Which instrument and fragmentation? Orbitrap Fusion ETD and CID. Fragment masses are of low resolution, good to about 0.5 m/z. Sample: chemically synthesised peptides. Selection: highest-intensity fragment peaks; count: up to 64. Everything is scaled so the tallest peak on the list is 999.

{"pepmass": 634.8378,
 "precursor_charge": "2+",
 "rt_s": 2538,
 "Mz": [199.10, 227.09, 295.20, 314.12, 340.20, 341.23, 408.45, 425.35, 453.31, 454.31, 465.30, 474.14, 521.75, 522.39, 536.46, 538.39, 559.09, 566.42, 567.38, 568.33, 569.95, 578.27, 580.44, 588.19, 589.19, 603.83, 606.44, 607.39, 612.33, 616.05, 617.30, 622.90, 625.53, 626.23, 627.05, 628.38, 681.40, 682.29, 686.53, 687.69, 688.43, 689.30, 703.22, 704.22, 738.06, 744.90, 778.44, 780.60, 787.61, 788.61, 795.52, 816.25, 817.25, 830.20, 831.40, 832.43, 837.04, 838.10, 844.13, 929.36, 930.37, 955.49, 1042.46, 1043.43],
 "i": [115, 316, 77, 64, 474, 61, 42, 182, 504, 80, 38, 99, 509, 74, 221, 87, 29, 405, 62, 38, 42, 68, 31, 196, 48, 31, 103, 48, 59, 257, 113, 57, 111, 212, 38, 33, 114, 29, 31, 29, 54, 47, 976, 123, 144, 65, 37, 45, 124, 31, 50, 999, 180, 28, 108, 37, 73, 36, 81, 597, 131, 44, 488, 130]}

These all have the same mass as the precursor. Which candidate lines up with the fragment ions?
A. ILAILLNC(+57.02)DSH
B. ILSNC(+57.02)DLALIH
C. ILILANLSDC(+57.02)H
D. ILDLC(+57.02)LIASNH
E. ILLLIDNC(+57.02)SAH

Answer: E
Number of matched b and y ions: 5 for A, 13 for B, 12 for C, 4 for D and 18 for E.

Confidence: 99%
Ion assignments: {"816.25": "y7", "703.22": "y6", "929.36": "y8", "521.75": "y9(2+)", "453.31": "b4", "1042.46": "y9", "340.20": "b3", "566.42": "b5", "227.09": "y2 or b2", "588.19": "y5", "425.35": "a4", "817.25": "y7 iso1", "930.37": "y8 iso1", "1043.43": "y9 iso1", "704.22": "y6 iso1", "199.10": "a2", "681.40": "b6", "474.14": "y4", "538.39": "a5", "454.31": "b4 iso1", "578.27": "y10(2+)", "314.12": "y3", "567.38": "b5 iso1", "795.52": "b7", "589.19": "y5 iso1", "955.49": "b8", "465.30": "y8(2+)", "778.44": "b7-17", "682.29": "b6 iso1"}